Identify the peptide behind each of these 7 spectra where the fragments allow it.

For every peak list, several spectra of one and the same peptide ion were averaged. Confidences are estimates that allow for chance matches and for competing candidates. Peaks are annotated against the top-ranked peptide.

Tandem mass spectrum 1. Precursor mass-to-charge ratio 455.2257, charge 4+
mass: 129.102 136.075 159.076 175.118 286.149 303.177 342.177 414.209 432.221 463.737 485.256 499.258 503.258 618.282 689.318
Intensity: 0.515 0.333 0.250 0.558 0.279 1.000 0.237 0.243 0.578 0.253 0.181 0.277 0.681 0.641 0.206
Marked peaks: y1 (175.118), y2 (303.177), y3 (432.221), y4 (503.258), y5 (618.282), y6 (689.318), y2-NH3 (286.149), y3-H2O (414.209)
Putative peptide: KQC(cam)ANLETAIADAEQR (90%)
Formula: C73H124N24O28S

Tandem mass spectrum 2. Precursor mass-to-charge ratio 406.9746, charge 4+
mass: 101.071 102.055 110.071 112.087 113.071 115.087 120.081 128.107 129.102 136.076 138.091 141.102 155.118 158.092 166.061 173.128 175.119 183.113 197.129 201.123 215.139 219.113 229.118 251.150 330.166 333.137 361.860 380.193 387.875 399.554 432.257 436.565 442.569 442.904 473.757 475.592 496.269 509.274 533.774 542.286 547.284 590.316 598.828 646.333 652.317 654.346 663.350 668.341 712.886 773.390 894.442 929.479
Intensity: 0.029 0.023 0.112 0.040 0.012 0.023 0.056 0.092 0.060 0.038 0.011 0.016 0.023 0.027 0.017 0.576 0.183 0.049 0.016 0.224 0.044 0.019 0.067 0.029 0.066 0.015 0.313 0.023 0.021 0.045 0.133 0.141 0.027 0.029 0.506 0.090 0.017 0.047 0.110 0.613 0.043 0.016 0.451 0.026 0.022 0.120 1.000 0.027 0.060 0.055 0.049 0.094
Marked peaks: y1 (175.119), y4 (432.257), y5 (547.284), y9(2+) (473.757), y10(2+) (542.286), y10(3+) (361.860), y11(2+) (598.828), y11(3+) (399.554), y12(2+) (663.350), y12(3+) (442.569), y13(2+) (712.886), y13(3+) (475.592), y14(3+) (509.274), b2 (201.123), y1-NH3 (158.092), y7-NH3 (773.390), y9-NH3 (929.479), y10-NH3(2+) (533.774), y11-NH3(2+) (590.316), y12-H2O(2+) (654.346), b2-H2O (183.113), a2 (173.128), VE internal (229.118), IH internal (251.150), TVE internal (330.166), EIH internal (380.193), immonium E (102.055), immonium H (110.071), immonium R-NH3 (112.087), y12(3+)+i (442.904)
Putative peptide: VTVEIHGVSRDVASR (99%)
Formula: C68H117N23O23

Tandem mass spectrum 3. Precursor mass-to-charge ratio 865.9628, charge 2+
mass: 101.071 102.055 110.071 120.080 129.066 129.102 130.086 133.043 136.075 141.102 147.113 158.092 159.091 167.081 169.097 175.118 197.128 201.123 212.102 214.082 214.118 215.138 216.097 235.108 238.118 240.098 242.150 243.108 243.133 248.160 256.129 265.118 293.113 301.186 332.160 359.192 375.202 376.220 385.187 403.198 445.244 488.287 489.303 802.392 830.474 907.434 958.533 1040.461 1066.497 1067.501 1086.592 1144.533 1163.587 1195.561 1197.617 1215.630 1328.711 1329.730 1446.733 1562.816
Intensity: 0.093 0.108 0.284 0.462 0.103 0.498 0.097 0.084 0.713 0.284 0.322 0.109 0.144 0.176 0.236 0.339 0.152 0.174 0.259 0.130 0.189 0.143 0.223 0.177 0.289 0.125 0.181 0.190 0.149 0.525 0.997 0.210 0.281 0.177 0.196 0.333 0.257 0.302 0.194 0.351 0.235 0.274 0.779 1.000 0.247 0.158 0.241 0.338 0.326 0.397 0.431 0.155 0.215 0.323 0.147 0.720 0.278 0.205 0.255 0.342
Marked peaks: y1 (147.113), y2 (248.160), y3 (376.220), y4 (489.303), y7 (830.474), y8 (958.533), y9 (1086.592), y10 (1215.630), y11 (1328.711), y1-H2O (129.102), y1-NH3 (130.086), y3-NH3 (359.192), y10-H2O (1197.617), immonium Q (101.071), immonium E (102.055), immonium F (120.080), y11+i (1329.730)
Putative peptide: (ac)-GRFLEQQNQVLQTK (99%)
Formula: C75H123N23O24

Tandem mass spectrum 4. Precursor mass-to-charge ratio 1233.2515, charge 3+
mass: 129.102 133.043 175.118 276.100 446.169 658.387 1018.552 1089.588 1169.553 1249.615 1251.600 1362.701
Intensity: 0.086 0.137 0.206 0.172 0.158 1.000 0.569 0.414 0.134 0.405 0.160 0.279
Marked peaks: y1 (175.118), y6 (658.387), y10 (1018.552), y11 (1089.588), y12 (1249.615), y13 (1362.701), C(cam)EGV internal (446.169), immonium C(cam) (133.043)
Putative peptide: LC(cam)EGVGSVNVC(cam)VSSSRGGVVC(cam)GDLC(cam)ASTTAPVVSTR (60%)

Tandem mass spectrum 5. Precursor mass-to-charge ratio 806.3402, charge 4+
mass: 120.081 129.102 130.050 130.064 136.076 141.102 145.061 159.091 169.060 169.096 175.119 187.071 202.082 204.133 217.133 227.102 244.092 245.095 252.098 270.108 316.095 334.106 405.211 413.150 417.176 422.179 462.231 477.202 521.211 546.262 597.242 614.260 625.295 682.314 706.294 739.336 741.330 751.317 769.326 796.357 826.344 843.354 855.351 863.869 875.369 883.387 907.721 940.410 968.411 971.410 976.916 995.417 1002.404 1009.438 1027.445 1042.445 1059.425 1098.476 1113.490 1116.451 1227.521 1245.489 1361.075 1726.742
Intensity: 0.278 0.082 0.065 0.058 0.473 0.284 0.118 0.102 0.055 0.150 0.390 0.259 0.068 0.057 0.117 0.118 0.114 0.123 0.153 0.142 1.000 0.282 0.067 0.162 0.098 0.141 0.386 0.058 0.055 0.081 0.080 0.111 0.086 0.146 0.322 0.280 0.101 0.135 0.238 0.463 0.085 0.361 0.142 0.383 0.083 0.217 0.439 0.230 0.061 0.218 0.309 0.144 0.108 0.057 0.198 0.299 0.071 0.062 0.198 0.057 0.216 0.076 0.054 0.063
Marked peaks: y1 (175.119), y4 (546.262), y5 (706.294), y6 (843.354), y6(2+) (422.179), y7 (971.410), y8 (1042.445), y9 (1113.490), y10 (1227.521), y10(2+) (614.260), y14 (1726.742), y14(2+) (863.869), y16(2+) (976.916), y21(3+) (826.344), y22(3+) (875.369), y23(2+) (1361.075), y23(3+) (907.721), b2 (187.071), b3 (334.106), y7-H2O(2+) (477.202), y14-NH3(2+) (855.351), y16-NH3(2+) (968.411), b2-H2O (169.060), b3-CH4SO (270.108), b3-H2O (316.095), b4-H2O (413.150), b7-CH4SO (682.314), b8-CH4SO (739.336), PA-CO internal (141.102), PA internal (169.096), PE internal (227.102), DQ internal (244.092), M(ox)P internal (245.095), PFGD internal (417.176), immonium F (120.081), immonium W (159.091)
Putative peptide: EGM(ox)PAPFGDQSHPEPESWNAAQHC(cam)QQDR (99%)
Formula: C134H192N42O48S2

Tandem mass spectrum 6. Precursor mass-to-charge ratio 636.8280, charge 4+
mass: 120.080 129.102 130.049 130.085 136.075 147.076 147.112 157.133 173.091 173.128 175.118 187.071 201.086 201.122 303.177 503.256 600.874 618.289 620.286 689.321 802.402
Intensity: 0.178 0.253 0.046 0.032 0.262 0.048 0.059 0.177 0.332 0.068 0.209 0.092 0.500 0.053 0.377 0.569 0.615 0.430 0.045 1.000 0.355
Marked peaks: y1 (175.118), y2 (303.177), y4 (503.256), y5 (618.289), y6 (689.321), y7 (802.402), TA internal (173.091), AD internal (187.071), AE internal (201.086)
Putative peptide: SEIENVKKQASNLETAIADAEQR (90%)
Formula: C105H178N32O41

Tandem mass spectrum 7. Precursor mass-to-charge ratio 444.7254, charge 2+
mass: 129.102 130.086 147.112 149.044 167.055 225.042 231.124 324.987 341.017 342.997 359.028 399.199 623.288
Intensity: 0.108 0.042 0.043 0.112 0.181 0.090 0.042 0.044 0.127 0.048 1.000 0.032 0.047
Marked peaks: y1 (147.112), y3 (399.199), y5 (623.288), y1-H2O (129.102), y1-NH3 (130.086)
Putative peptide: KHSHHDK (90%)
Formula: C37H57N15O11

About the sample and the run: Organism of origin: Homo sapiens. The peptide ions were fragmented by HCD.